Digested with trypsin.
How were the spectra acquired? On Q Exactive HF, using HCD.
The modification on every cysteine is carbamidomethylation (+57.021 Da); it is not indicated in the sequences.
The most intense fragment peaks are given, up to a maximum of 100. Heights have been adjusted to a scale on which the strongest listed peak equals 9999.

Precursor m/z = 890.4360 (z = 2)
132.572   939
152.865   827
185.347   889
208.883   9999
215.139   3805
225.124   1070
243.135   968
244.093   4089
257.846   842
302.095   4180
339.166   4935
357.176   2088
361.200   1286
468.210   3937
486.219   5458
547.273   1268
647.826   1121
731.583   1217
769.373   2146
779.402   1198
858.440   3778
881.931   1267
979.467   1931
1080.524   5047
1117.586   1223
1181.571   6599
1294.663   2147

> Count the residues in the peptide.
Peptide length = 15 residues.

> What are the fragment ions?
215.14  a2
225.12  b2-H2O
243.14  b2
244.09  int. NE
339.17  b3-H2O
357.18  b3
468.21  b4-H2O
486.22  b4
647.83  y11 2+
769.37  y13 2+
779.40  y6
858.44  precursor-CH4SO 2+
881.93  precursor-NH3 2+
979.47  y8
1080.52  y9
1181.57  y10
1294.66  y11

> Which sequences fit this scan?
EINELTTAEM[+15.9949]LDKEK (very strong, 99%)